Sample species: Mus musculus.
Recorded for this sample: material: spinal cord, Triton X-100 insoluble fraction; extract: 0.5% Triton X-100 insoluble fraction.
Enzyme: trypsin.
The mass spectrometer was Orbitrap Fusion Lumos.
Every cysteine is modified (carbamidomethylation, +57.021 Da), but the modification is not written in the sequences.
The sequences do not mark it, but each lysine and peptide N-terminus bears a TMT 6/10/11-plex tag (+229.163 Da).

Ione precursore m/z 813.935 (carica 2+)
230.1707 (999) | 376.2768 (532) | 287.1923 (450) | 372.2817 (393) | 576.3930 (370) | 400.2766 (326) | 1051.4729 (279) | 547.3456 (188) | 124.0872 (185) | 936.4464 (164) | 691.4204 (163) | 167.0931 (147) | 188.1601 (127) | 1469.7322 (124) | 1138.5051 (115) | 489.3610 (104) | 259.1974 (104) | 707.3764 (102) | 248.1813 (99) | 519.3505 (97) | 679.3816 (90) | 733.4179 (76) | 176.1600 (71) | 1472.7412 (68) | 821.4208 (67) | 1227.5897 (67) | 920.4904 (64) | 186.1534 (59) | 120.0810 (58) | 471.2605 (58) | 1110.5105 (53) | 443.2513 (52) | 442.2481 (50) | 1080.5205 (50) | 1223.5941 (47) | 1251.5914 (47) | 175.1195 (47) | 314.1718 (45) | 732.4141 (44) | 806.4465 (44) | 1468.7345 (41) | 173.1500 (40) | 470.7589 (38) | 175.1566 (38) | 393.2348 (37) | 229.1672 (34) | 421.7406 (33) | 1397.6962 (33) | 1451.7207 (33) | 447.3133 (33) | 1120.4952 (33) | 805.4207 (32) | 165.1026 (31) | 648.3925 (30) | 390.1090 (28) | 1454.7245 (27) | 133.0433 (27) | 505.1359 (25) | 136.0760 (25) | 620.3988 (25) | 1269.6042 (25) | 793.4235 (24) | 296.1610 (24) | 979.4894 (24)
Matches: {"GIFCNDDSIK": "99%"}
Modified residues: only the fixed ones | Calculated monoisotopic mass: 1625.8489 Da | Share of listed intensity explained: 74% | Bond coverage: 9 of 9 | From protein: Phospholipid phosphatase 1 (Plpp1, Q61469) | Residues: 37-46 | Taxon: Mus musculus
Fragment assignments:
230.1707 (999) (cleaved tag) | 376.2768 (532) (y1) | 287.1923 (450) (b1) | 372.2817 (393) (a2) | 576.3930 (370) (y3) | 400.2766 (326) (b2) | 1051.4729 (279) (b7) | 547.3456 (188) (b3) | 124.0872 (185) (unassigned) | 936.4464 (164) (b6) | 691.4204 (163) (y4) | 167.0931 (147) (unassigned) | 188.1601 (127) (unassigned) | 1469.7322 (124) (unassigned) | 1138.5051 (115) (b8) | 489.3610 (104) (y2) | 259.1974 (104) (a1) | 707.3764 (102) (b4) | 248.1813 (99) (unassigned) | 519.3505 (97) (a3) | 679.3816 (90) (a4) | 733.4179 (76) (unassigned) | 176.1600 (71) (unassigned) | 1472.7412 (68) (unassigned) | 821.4208 (67) (b5) | 1227.5897 (67) (y8) | 920.4904 (64) (y6) | 186.1534 (59) (unassigned) | 120.0810 (58) (imm. F) | 471.2605 (58) (unassigned) | 1110.5105 (53) (a8) | 443.2513 (52) (unassigned) | 442.2481 (50) (unassigned) | 1080.5205 (50) (y7) | 1223.5941 (47) (a9) | 1251.5914 (47) (b9) | 175.1195 (47) (unassigned) | 314.1718 (45) (unassigned) | 732.4141 (44) (unassigned) | 806.4465 (44) (y5) | 1468.7345 (41) (unassigned) | 173.1500 (40) (unassigned) | 470.7589 (38) (unassigned) | 175.1566 (38) (unassigned) | 393.2348 (37) (unassigned) | 229.1672 (34) (unassigned) | 421.7406 (33) (unassigned) | 1397.6962 (33) (unassigned) | 1451.7207 (33) (unassigned) | 447.3133 (33) (unassigned) | 1120.4952 (33) (b8-H2O) | 805.4207 (32) (precursor-NH3^2) | 165.1026 (31) (unassigned) | 648.3925 (30) (unassigned) | 390.1090 (28) (CND internal) | 1454.7245 (27) (unassigned) | 133.0433 (27) (imm. C(cam)) | 505.1359 (25) (CNDD internal) | 136.0760 (25) (unassigned) | 620.3988 (25) (unassigned) | 1269.6042 (25) (unassigned) | 793.4235 (24) (a5) | 296.1610 (24) (unassigned) | 979.4894 (24) (unassigned)